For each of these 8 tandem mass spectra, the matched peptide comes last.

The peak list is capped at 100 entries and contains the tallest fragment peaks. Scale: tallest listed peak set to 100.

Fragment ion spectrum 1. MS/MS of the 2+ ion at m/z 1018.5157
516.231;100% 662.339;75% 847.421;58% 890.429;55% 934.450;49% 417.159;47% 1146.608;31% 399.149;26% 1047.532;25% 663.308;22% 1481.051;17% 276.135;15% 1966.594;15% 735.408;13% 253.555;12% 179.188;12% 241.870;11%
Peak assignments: 662.339 (y5); 847.421 (y8 +GGA); 934.450 (y9 +S); 1047.532 (y10 +L); 1146.608 (y11 +V); 417.159 (b4); 516.231 (b5 +V); 663.308 (b6 +F); 890.429 (b8 +QV); 399.149 (b4-H2O); 276.135 (FQ internal)
Match: (+42.01)-ASSEVFQVVLSGGAPWGFR
Certainty: 90%

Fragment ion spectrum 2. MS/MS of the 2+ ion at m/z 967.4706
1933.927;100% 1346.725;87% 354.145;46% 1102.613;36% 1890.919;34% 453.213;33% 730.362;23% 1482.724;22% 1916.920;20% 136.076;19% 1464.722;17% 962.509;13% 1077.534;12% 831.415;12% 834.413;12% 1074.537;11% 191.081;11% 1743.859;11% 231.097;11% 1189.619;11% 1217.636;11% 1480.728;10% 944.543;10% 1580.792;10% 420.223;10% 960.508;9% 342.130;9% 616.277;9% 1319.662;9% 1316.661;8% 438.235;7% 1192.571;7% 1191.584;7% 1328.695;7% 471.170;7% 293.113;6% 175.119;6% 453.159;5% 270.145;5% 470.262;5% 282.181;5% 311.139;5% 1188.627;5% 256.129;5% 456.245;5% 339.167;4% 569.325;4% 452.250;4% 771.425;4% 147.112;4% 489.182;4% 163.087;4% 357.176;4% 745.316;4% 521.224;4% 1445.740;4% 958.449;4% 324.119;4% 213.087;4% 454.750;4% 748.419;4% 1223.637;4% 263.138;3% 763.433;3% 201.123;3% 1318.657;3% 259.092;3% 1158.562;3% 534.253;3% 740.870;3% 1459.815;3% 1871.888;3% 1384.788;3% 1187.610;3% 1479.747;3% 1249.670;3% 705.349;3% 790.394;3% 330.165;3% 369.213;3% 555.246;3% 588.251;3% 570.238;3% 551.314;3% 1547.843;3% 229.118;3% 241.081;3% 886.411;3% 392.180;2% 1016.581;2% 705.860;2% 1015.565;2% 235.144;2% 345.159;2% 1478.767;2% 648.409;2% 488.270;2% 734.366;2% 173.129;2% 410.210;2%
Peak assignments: 147.112 (y1 +K); 648.409 (y5); 763.433 (y6 +D); 1102.613 (y9 +PEI); 1217.636 (y10 +D); 1445.740 (y12 +VE); 259.092 (b2 +EE); 489.182 (b4 +TE); 588.251 (b5 +V); 241.081 (b2-H2O); 342.130 (b3-H2O); 471.170 (b4-H2O); 570.238 (b5-H2O); 231.097 (a2); 1933.927 (p)
Match: EETEVEDPEIDFQLIK
Certainty: 90%

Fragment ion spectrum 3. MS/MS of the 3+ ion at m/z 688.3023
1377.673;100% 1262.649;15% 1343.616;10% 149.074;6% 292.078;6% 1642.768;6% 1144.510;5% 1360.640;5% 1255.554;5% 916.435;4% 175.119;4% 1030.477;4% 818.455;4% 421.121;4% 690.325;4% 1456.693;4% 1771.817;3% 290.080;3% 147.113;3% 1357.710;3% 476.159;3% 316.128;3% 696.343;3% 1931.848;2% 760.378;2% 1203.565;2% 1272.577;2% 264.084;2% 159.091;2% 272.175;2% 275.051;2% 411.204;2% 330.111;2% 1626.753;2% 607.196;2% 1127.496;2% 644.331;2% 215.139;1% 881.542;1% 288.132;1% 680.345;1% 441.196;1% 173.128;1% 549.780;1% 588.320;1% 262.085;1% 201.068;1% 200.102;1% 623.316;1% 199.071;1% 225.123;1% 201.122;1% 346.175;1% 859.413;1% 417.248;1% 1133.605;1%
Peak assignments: 147.113 (y1 +K); 696.343 (y5); 859.413 (y6 +Y); 916.435 (y7 +G); 1030.477 (y8 +N); 1144.510 (y9 +N); 1272.577 (y10 +Q); 1343.616 (y11 +A); 1456.693 (y12 +L); 1642.768 (y13 +W); 1771.817 (y14 +E); 1931.848 (y15 +C(+57.02)); 292.078 (b2 +MC(+57.02)); 421.121 (b3 +E); 607.196 (b4 +W); 1127.496 (y9-NH3); 1255.554 (y10-NH3); 264.084 (a2); 476.159 (C(+57.02)EW internal); 159.091 (imm(W))
Match: MC(+57.02)EWLAQNNGYC(+57.02)NFKK
Certainty: 99%

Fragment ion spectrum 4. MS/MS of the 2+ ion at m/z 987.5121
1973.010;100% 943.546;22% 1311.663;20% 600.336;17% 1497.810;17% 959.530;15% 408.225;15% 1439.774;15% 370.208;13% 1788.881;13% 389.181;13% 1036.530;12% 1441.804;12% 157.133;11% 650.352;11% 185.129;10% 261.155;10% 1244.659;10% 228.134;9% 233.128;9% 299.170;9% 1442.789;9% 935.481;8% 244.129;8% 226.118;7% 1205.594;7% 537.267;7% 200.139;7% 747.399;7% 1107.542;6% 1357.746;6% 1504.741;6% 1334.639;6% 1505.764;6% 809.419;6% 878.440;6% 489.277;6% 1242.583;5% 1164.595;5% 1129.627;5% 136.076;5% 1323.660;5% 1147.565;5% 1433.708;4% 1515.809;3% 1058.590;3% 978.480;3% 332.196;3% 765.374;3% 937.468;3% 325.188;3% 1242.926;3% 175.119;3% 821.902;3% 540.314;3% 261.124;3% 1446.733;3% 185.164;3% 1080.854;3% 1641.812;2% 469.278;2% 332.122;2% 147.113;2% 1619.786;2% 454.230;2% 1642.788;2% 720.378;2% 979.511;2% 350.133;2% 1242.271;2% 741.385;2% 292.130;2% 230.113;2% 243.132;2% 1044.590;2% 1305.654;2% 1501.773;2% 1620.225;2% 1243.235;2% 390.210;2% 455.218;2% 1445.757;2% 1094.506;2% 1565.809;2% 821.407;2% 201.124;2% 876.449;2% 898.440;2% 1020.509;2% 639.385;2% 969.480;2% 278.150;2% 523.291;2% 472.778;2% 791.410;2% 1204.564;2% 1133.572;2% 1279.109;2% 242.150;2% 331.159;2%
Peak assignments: 175.119 (y1 +R); 390.210 (y3 +NT); 489.277 (y4 +V); 959.530 (y9); 1058.590 (y10 +V); 1129.627 (y11 +A); 1244.659 (y12 +D); 1357.746 (y13 +L); 1439.774 (y14-NH3)
Match: TDSVDVLDAVGSNIVVNTR
Certainty: 90%
Further peaks fit a co-eluting peptide: NIAAVAVETDIEFPQVEK [z=2] - 147.113 (y1); 228.134 (b2); 299.170 (b3); 370.208 (b4); 469.278 (b5); 540.314 (b6); 600.336 (y5); 639.385 (b7); 747.399 (y6); 876.449 (y7); 1334.639 (y11); 1433.708 (y12)

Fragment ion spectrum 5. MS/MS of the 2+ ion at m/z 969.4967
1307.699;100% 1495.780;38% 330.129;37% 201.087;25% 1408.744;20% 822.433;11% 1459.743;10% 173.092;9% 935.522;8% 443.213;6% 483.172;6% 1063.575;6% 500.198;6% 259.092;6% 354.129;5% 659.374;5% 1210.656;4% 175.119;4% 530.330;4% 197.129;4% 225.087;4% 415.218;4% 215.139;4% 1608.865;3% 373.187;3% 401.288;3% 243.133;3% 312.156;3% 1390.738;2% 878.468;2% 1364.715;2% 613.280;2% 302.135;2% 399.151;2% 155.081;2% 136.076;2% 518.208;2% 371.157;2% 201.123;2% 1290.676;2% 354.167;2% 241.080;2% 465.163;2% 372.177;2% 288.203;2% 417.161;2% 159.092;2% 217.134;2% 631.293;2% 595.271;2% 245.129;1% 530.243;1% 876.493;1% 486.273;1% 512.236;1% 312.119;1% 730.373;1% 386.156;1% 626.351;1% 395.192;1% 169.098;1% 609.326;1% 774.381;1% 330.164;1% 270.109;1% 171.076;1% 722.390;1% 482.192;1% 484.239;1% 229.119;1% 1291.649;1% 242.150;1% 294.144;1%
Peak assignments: 175.119 (y1 +R); 288.203 (y2 +I); 401.288 (y3 +L); 530.330 (y4 +E); 659.374 (y5 +E); 822.433 (y6 +Y); 935.522 (y7 +L); 1063.575 (y8 +Q); 1210.656 (y9 +F); 1307.699 (y10 +P); 1408.744 (y11 +T); 1495.780 (y12 +S); 1608.865 (y13 +I); 201.087 (b2 +AE); 330.129 (b3 +E); 443.213 (b4 +I); 530.243 (b5 +S); 631.293 (b6 +T); 1290.676 (y10-NH3); 1390.738 (y11-H2O); 312.119 (b3-H2O); 512.236 (b5-H2O); 613.280 (b6-H2O); 173.092 (a2); 302.135 (a3); 415.218 (a4); 201.123 (IS internal); 215.139 (EI-CO internal); 217.134 (PF-CO internal); 241.080 (EE-H2O internal); 242.150 (QL internal); 243.133 (EI internal); 245.129 (PF internal); 259.092 (EE internal); 312.156 (EIS-H2O internal); 330.164 (EIS internal); 354.167 (EEI-H2O internal); 372.177 (EEI internal); 373.187 (PFQ internal); 486.273 (PFQL internal); 136.076 (imm(Y))
Match: AEEISTPFQLYEELIR
Certainty: 99%

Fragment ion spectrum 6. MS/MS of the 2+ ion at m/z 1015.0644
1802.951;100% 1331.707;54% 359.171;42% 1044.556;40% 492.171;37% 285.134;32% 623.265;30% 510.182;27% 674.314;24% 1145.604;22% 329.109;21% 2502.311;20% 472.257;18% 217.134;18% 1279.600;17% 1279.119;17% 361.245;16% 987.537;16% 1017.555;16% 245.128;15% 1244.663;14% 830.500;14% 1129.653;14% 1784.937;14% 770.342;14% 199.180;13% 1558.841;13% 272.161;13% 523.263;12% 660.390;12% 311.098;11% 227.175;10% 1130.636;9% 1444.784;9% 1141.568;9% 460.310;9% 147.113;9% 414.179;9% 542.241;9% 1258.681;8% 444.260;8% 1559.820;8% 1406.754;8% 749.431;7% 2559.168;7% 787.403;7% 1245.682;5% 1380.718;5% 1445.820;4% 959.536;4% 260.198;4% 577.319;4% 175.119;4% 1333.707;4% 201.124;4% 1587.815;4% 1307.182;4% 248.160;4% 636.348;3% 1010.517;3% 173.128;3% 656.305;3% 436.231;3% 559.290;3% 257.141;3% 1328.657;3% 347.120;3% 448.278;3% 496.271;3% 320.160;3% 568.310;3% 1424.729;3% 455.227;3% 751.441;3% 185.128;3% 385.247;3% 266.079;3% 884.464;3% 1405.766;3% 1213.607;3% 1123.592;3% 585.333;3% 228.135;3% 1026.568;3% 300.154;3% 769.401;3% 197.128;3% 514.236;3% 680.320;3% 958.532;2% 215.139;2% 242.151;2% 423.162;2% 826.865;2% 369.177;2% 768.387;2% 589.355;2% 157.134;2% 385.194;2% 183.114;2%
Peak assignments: 147.113 (y1 +K); 260.198 (y2 +I); 361.245 (y3 +T); 460.310 (y4 +V); 589.355 (y5 +E); 660.390 (y6 +A); 830.500 (y8 +GI); 959.536 (y9 +E); 1129.653 (y11 +IG); 1244.663 (y12 +D); 1331.707 (y13 +S); 1444.784 (y14 +L); 1558.841 (y15 +N); 1802.951 (y17 +PF); 958.532 (y18²⁺ +I); 227.175 (b2 +II); 585.333 (b5 +PFN); 1784.937 (y17-H2O); 568.310 (b5-NH3); 199.180 (a2); 242.151 (GIA internal); 300.154 (IGE internal); 359.171 (PFN internal); 472.257 (IPFN internal); 559.290 (PFNLS internal); 674.314 (PFNLSD internal)
Match: IIPFNLSDIGEGIAEVTIK
Certainty: 99%

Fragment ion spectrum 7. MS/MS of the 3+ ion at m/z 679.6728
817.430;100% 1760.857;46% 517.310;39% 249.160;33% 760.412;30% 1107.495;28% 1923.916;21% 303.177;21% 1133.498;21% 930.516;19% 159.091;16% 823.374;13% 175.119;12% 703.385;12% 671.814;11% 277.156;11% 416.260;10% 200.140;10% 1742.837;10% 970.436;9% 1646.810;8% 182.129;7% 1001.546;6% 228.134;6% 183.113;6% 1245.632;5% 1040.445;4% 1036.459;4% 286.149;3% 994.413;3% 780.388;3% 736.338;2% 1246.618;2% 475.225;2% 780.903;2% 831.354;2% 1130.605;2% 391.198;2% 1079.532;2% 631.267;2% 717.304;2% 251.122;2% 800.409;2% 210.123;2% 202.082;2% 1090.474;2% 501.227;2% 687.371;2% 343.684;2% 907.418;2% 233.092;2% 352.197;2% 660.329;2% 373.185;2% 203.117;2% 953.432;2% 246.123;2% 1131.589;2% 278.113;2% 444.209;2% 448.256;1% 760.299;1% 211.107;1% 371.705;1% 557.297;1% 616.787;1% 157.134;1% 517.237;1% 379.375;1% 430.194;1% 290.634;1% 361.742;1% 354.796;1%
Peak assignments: 175.119 (y1 +R); 303.177 (y2 +Q); 416.260 (y3 +I); 517.310 (y4 +T); 703.385 (y5 +W); 352.197 (y5²⁺); 760.412 (y6 +G); 817.430 (y7 +G); 930.516 (y8 +L); 1001.546 (y9 +A); 1130.605 (y10 +E); 1245.632 (y11 +D); 687.371 (y12²⁺ +K); 780.388 (y14²⁺ +GE); 1646.810 (y15 +S); 1760.857 (y16 +N); 1923.916 (y17 +Y); 277.156 (b2 +IY); 391.198 (b3 +N); 907.418 (b8); 1036.459 (b9 +E); 1107.495 (b10 +A); 286.149 (y2-NH3); 343.684 (y5-NH3²⁺); 371.705 (y6-H2O²⁺); 800.409 (y7-NH3); 557.297 (y10-NH3²⁺); 1742.837 (y16-H2O); 373.185 (b3-H2O); 517.237 (b5-H2O); 1090.474 (b10-NH3); 249.160 (a2); 202.082 (NS internal); 228.134 (LGG internal); 278.113 (YN internal); 430.194 (GEKD internal); 444.209 (KDEA internal); 159.091 (imm(W))
Match: IYNSGEKDEALGGWTIQR
Certainty: 99%

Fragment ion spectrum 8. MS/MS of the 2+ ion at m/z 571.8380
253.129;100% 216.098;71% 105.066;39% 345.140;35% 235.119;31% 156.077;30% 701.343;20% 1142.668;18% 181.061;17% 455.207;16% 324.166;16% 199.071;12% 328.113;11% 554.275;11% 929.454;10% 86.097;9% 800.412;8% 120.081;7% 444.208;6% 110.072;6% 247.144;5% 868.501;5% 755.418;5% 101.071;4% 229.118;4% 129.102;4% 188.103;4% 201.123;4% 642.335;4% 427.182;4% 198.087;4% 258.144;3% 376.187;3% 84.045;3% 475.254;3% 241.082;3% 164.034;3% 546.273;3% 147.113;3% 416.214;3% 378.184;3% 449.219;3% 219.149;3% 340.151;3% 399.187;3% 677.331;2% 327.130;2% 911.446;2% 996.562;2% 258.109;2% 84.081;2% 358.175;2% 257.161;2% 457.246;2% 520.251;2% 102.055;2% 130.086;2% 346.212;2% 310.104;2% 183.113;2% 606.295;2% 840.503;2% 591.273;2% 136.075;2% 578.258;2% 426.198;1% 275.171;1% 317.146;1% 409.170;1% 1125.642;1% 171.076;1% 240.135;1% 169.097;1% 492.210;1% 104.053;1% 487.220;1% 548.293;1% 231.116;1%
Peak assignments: 147.113 (y1 +K); 275.171 (y2 +Q); 642.335 (b5); 755.418 (b6 +L); 868.501 (b7 +I); 996.562 (b8 +Q); 129.102 (y1-H2O); 130.086 (y1-NH3); 257.161 (y2-H2O); 258.144 (y2-NH3); 840.503 (a7); 1142.668 (p); 84.045 (imm(Q-NH3)); 84.081 (imm(K-NH3)); 86.097 (imm(L/I)); 101.071 (imm(Q))
Match: RLWADLIQK
Certainty: 90%

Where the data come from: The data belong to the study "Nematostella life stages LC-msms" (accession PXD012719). The biological material was derived from Nematostella vectensis. The proteins underwent trypsin digestion. Spectra from Q Exactive. Charge deconvolution was applied to those fragments whose charge was readable.